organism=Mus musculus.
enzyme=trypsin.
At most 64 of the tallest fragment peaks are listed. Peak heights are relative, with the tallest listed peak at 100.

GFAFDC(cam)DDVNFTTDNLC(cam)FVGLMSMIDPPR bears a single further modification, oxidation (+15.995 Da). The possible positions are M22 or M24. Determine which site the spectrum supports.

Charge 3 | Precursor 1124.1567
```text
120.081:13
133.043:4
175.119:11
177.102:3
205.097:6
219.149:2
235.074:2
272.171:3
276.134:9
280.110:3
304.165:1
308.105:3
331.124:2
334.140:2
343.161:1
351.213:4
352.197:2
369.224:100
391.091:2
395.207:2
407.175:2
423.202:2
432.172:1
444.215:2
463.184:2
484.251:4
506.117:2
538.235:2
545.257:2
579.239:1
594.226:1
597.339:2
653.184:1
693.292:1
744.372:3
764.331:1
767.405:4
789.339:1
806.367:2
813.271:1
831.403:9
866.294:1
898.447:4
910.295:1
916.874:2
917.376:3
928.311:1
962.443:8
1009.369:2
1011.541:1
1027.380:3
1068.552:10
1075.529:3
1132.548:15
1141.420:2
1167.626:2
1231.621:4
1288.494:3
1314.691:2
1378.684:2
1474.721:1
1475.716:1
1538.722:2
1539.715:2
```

A fit to y6 at 744.372 and y7 at 831.403 is obtained with M24 and not with M22. GFAFDC(cam)DDVNFTTDNLC(cam)FVGLMSM(ox)IDPPR, modified at M24.

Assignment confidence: 99%
Assignments: imm F = 120.081, imm C(cam) = 133.043, y1 = 175.119, a2 = 177.102, b2 = 205.097, int. SM(ox) = 235.074, y2 = 272.171, b3 = 276.134, int. C(cam)F-CO = 280.110, int. FVG = 304.165, int. C(cam)F = 308.105, int. TDN = 331.124, int. AFD = 334.140, int. DNL = 343.161, y3-H2O = 351.213, y3-NH3 = 352.197, y3 = 369.224, int. DC(cam)D = 391.091, a4 = 395.207, int. C(cam)FV = 407.175, b4 = 423.202, int. TTDN = 432.172, int. SM(ox)ID = 463.184, y4 = 484.251, int. DC(cam)DD = 506.117, b5 = 538.235, y5 = 597.339, y6 = 744.372, y7-CH4SO = 767.405, y7 = 831.403, y8-CH4SO = 898.447, b8-H2O = 910.295, b8 = 928.311, y8 = 962.443, b9-H2O = 1009.369, b9 = 1027.380, y10-CH4SO = 1068.552, y9 = 1075.529, y10 = 1132.548, b10 = 1141.420, y11-CH4SO = 1167.626, y11 = 1231.621, b11 = 1288.494, y12-CH4SO = 1314.691, y12 = 1378.684, y13-CH4SO = 1474.721, y13-CH4SO M+1 = 1475.716, y13 = 1538.722, y13 M+1 = 1539.715